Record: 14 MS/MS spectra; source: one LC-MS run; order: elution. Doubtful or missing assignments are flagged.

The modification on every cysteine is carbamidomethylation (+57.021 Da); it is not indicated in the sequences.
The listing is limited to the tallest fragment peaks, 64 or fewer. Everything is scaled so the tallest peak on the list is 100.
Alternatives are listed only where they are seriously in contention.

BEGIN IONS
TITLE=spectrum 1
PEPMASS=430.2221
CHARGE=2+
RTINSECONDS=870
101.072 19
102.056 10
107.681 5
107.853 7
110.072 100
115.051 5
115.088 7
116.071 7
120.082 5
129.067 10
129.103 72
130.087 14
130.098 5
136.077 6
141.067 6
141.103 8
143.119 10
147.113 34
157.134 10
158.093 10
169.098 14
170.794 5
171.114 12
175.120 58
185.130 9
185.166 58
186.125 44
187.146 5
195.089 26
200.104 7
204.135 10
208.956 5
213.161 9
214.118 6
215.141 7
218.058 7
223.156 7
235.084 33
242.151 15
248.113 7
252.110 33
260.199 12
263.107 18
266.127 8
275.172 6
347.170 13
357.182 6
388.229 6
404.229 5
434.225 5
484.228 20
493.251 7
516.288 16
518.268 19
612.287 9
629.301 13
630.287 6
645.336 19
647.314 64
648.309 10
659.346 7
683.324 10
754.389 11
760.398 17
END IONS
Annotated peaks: -
Candidate: not identified

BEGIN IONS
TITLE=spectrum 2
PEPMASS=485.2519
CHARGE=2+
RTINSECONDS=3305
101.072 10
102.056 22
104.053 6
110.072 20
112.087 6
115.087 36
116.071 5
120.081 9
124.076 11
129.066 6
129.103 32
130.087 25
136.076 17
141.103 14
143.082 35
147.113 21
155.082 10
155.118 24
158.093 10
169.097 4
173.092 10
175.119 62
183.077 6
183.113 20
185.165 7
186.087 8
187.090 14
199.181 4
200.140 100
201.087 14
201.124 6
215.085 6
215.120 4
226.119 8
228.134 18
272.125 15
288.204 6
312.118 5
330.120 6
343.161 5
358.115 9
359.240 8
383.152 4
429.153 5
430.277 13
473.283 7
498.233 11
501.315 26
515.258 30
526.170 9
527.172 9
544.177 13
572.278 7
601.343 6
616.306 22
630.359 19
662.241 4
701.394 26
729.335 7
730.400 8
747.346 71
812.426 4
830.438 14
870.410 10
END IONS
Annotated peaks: -
Candidate: no peptide assigned

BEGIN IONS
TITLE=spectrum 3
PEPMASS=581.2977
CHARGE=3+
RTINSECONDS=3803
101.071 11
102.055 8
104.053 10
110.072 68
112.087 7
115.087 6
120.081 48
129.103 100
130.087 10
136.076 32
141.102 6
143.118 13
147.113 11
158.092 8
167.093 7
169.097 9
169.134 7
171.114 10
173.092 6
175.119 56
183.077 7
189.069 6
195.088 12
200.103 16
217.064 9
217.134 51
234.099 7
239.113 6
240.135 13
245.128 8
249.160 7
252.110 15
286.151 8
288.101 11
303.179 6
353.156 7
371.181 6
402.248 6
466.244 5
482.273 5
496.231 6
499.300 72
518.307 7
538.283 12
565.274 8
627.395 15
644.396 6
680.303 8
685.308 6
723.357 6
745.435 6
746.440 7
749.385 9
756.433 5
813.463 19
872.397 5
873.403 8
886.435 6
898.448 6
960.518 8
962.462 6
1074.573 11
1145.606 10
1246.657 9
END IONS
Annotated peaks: -
Candidate: unassigned

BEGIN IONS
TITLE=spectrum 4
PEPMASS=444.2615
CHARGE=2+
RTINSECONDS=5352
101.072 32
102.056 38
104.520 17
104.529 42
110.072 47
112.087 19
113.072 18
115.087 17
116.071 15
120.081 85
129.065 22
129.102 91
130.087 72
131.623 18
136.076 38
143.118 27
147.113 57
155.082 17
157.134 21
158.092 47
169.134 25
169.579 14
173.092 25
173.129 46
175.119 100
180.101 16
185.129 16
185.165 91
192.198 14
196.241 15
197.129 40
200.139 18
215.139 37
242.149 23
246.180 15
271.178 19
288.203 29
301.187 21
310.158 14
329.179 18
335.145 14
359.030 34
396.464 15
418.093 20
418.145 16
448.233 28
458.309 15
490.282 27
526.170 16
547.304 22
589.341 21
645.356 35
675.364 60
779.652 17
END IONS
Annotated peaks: -
Candidate: unassigned

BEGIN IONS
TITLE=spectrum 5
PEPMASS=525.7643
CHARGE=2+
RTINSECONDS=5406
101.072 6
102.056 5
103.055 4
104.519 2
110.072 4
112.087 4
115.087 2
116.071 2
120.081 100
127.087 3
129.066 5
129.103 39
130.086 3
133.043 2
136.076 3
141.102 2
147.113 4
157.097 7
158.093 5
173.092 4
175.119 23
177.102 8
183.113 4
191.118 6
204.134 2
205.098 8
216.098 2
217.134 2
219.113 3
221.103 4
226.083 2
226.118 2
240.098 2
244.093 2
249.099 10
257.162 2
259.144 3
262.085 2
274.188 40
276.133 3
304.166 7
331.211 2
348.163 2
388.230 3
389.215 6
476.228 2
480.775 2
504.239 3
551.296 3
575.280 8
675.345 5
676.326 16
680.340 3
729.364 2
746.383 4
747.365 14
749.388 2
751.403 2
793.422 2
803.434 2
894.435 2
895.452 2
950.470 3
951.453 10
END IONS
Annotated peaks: -
Candidate: not identified
Some peaks fit a peptide that may have been co-isolated: VGFATADNVR (2+, m/z 525.27): 157.097: b2 | 175.119: y1 | 274.188: y2 | 304.166: b3 | 388.230: y3 | 675.345: y6 | 746.383: y7 | 950.470: y9

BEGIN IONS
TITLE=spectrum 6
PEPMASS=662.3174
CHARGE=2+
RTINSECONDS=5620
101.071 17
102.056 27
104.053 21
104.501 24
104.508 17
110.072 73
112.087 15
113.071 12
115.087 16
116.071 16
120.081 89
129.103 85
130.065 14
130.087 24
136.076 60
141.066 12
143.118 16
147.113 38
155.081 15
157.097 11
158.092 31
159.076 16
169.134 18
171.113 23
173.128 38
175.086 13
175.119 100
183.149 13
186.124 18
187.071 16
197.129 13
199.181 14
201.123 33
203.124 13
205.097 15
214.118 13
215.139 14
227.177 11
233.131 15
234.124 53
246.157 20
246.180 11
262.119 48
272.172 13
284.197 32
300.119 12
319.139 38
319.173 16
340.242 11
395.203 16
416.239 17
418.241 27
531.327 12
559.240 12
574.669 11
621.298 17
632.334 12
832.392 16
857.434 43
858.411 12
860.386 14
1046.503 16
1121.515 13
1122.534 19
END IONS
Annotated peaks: 175.119: y1 | 120.081: imm F | 136.076: imm Y | 234.124: a2 | 262.119: b2 | 319.139: b3 | 158.092: y1-NH3 | 102.056: imm E | 104.053: imm M | 621.298: y5 | 395.203: y3 | 112.087: imm R-NH3
Candidate: NFGMPRPEGYR [0.60]; else another sequence or form [0.40]

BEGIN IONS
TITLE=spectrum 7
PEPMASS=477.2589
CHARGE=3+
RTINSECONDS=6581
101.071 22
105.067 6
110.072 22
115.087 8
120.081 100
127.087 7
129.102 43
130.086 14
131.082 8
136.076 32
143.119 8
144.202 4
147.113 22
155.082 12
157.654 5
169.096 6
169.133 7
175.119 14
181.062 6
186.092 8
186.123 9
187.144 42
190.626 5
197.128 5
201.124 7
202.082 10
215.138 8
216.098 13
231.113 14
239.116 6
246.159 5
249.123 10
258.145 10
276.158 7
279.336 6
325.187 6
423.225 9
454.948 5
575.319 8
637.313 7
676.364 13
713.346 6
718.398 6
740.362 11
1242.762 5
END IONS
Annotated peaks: -
Candidate: no reliable match

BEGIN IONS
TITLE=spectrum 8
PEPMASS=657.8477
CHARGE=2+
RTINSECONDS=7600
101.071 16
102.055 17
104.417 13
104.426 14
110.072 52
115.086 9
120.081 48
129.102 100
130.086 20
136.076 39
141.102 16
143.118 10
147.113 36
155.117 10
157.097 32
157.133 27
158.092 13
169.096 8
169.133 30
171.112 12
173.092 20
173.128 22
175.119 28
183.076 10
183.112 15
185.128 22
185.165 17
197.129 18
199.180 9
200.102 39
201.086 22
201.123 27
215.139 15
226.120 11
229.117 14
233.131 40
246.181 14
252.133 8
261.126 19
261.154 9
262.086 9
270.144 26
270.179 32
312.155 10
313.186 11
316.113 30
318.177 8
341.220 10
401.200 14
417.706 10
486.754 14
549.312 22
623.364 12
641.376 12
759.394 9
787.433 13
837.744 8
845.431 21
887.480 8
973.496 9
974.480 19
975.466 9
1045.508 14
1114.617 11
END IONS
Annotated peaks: 129.102: y1-H2O | 147.113: y1 | 316.113: b3 | 201.086: b2 | 173.092: a2 | 130.086: y1-NH3 | 102.055: imm E | 787.433: y8 | 1114.617: y11 | 183.076: b2-H2O | 261.154: y2 | 318.177: y3
Candidate: AEDIVLVDAAGNK [0.80]; else another sequence or form [0.20]

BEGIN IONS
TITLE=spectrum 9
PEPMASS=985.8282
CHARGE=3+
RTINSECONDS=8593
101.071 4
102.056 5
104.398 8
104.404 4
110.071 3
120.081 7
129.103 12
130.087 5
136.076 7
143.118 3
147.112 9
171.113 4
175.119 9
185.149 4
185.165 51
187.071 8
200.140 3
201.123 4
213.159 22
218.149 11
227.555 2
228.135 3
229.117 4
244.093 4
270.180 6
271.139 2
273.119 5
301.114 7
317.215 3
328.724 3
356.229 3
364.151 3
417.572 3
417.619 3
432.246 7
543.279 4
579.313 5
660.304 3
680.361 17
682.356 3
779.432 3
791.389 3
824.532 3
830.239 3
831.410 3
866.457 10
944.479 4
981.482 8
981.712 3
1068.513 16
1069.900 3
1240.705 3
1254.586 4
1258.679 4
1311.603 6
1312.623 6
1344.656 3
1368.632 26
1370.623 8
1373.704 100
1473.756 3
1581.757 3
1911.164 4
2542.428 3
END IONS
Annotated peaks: -
Candidate: no reliable match

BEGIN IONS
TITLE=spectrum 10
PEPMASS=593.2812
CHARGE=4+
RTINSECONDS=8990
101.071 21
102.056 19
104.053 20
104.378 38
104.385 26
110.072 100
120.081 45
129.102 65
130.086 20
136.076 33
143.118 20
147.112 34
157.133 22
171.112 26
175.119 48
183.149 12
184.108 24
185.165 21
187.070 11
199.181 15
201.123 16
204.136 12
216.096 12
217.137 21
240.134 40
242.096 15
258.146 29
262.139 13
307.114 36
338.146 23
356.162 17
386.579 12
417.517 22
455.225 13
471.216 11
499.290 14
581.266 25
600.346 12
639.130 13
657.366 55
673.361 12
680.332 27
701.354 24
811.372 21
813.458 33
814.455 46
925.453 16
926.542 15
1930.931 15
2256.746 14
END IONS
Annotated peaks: -
Candidate: unassigned

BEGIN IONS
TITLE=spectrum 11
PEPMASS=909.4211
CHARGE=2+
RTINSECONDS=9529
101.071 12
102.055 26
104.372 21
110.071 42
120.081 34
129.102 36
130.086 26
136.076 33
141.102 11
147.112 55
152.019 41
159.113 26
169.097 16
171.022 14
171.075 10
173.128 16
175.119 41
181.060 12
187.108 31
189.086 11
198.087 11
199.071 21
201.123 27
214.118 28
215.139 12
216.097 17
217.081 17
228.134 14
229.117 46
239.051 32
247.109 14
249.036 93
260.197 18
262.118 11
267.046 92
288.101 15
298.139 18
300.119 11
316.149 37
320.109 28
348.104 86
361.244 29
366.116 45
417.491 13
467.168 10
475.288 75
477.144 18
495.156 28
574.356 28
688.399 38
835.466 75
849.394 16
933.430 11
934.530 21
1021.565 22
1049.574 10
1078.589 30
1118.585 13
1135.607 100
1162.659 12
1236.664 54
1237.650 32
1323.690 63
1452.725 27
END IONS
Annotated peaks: -
Candidate: unassigned

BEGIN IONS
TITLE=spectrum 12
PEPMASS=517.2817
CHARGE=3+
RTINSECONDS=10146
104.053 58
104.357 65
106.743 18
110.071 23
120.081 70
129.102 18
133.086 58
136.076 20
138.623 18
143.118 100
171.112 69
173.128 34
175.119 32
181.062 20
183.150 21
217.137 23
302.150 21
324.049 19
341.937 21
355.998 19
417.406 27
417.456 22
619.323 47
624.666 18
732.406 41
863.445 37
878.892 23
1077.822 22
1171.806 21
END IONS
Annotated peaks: -
Candidate: no reliable match

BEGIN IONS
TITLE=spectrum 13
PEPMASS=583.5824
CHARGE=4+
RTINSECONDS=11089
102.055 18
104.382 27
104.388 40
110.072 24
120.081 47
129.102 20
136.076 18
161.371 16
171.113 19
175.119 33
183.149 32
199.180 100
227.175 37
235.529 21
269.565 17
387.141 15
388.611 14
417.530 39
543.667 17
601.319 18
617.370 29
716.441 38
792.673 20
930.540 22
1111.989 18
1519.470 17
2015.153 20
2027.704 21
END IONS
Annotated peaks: 199.180: a2 | 716.441: y6 | 227.175: b2 | 175.119: y1 | 617.370: y5 | 110.072: imm H | 930.540: y8 | 102.055: imm E | 601.319: y11(2+)
Candidate: LIEPSAGHILVDGVDVVSLNKR [0.90]
Molecular formula: C103H175N29O32; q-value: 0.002; Organism: Bordetella bronchiseptica

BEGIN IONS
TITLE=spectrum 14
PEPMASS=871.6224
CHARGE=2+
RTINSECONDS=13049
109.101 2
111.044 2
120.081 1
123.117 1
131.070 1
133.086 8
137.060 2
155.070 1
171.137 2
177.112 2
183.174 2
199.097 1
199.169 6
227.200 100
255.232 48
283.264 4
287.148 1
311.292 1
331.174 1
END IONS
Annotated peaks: -
Candidate: none found

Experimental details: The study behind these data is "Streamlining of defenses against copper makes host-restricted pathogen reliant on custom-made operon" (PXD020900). Species sampled: Bordetella bronchiseptica. Recorded for this sample: material: cells; medium: Stainer-Scholte medium. The proteins were cleaved with trypsin. Mass spectrometer used: Q Exactive.